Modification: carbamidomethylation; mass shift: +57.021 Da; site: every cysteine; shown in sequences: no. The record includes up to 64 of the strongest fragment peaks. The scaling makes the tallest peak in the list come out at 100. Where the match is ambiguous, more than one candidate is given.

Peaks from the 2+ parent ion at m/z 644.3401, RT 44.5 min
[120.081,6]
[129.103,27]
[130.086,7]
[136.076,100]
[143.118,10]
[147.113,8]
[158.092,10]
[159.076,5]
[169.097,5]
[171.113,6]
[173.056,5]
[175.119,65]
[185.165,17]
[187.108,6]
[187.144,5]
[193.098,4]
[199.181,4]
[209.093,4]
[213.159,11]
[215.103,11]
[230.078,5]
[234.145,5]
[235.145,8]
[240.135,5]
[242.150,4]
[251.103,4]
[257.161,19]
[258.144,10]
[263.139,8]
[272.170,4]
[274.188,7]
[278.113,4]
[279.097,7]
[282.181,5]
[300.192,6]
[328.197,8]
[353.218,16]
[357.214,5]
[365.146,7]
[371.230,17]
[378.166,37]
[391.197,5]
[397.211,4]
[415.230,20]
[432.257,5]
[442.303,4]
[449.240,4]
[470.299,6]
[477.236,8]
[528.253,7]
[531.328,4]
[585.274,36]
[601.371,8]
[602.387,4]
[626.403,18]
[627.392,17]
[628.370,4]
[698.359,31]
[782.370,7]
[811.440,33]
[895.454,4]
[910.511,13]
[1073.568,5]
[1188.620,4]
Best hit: VDYVIIGHSER
Confidence in the match: 99%
Mods: none
Molecular formula: C57H90N16O18
Backbone bonds with an ion: 8 of 10
Neutral mass: 1286.666 Da
Order taken from the database: V1-D2, S9-E10
Fragment assignments:
[120.081,6] (none)
[129.103,27] (none)
[130.086,7] (none)
[136.076,100] (Imm-Y)
[143.118,10] (int(IG-CO))
[147.113,8] (none)
[158.092,10] (y1-NH3)
[159.076,5] (none)
[169.097,5] (none)
[171.113,6] (int(IG))
[173.056,5] (none)
[175.119,65] (y1)
[185.165,17] (int(VI-CO))
[187.108,6] (a2)
[187.144,5] (none)
[193.098,4] (none)
[199.181,4] (none)
[209.093,4] (none)
[213.159,11] (int(VI))
[215.103,11] (b2)
[230.078,5] (none)
[234.145,5] (none)
[235.145,8] (int(YV-CO))
[240.135,5] (none)
[242.150,4] (none)
[251.103,4] (int(DY-CO))
[257.161,19] (none)
[258.144,10] (none)
[263.139,8] (int(YV))
[272.170,4] (none)
[274.188,7] (none)
[278.113,4] (none)
[279.097,7] (int(DY))
[282.181,5] (none)
[300.192,6] (none)
[328.197,8] (none)
[353.218,16] (none)
[357.214,5] (none)
[365.146,7] (none)
[371.230,17] (none)
[378.166,37] (b3)
[391.197,5] (y3)
[397.211,4] (none)
[415.230,20] (none)
[432.257,5] (none)
[442.303,4] (none)
[449.240,4] (a4)
[470.299,6] (none)
[477.236,8] (b4)
[528.253,7] (y4)
[531.328,4] (none)
[585.274,36] (y5)
[601.371,8] (none)
[602.387,4] (none)
[626.403,18] (none)
[627.392,17] (none)
[628.370,4] (none)
[698.359,31] (y6)
[782.370,7] (none)
[811.440,33] (y7)
[895.454,4] (none)
[910.511,13] (y8)
[1073.568,5] (y9)
[1188.620,4] (none)

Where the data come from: Recorded for this sample: organism: Clostridium kluyveri-dominated enrichment culture; material: cell pellet; medium: mineral medium. Enzyme used for proteolysis: trypsin. MS/MS on Q Exactive, fragmentation by HCD.